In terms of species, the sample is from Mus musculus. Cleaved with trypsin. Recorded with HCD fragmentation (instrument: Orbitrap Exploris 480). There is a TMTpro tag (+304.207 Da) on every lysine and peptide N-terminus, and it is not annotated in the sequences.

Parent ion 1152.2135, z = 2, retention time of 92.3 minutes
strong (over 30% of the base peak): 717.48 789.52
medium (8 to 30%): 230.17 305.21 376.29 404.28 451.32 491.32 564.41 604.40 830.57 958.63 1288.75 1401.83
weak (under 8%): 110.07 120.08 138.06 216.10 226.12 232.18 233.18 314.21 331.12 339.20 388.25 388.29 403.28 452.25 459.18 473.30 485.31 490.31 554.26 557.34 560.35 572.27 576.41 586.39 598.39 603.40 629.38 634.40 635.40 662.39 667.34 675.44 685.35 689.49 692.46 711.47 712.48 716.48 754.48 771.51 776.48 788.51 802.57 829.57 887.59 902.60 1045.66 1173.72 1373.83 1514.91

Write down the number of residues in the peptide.
The peptide has 16 residues.

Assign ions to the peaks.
{"internal SQ": 216.10, "internal PQ": 226.12, "tag ion": 305.21, "internal SIL": 314.21, "internal SQD": 331.12, "internal IPQ": 339.20, "a1": 376.29, "b1": 404.28, "y1": 451.32, "b2-18": 473.30, "b2": 491.32, "y2": 564.41, "a3": 576.41, "b3-18": 586.39, "b3": 604.40, "y3-17": 675.44, "a4": 689.49, "y3": 692.46, "b4": 717.48, "y4-18": 771.51, "y4": 789.52, "a5": 802.57, "b5": 830.57, "b6": 887.59, "y5": 902.60, "b7": 958.63, "b8": 1045.66, "b9": 1173.72, "b10": 1288.75, "a11": 1373.83, "b11": 1401.83, "b12": 1514.91}

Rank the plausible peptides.
VSILIGASQDLIPQLK
Confidence: 0.99
Other contenders: none

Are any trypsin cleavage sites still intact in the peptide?
Zero missed sites.

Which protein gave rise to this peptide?
Catechol O-methyltransferase (Comt, O88587), residues 155 to 170.